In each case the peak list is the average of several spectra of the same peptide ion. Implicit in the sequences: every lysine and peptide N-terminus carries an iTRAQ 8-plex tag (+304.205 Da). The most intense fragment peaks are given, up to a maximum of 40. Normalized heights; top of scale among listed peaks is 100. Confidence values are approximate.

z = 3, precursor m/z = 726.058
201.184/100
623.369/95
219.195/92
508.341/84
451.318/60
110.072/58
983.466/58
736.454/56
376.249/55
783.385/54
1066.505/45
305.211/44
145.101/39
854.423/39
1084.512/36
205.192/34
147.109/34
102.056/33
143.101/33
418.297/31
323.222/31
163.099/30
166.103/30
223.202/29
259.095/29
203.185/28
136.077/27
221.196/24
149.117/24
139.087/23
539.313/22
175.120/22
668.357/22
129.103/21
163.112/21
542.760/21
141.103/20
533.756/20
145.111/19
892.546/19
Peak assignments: 102.056: immonium E; 136.077: immonium Y; 305.211: intact tag; 376.249: b1+; 451.318: y1+; 508.341: y2+; 539.313: b2+; 623.369: y3+; 668.357: b3+; 736.454: y4+; 783.385: b4+; 854.423: b5+; 892.546: y6+; 983.466: b6+; 1066.505: b7-H2O+; 1084.512: b7+
Possible identities:
#1 AYEDAETVTGVIN[Deamidated]GK [almost certain, 99%]
Monoisotopic mass: 2175.1521 Da; Backbone bonds with an ion: 12 of 14; Protein: Small ribosomal subunit protein bS1 (rpsA, P0AG67); Protein positions: 101-115; Organism: Escherichia coli; Order not shown by the fragments: V8-T9, G10-V11

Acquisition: The biological source of the sample is Escherichia coli. The fragments were produced by HCD.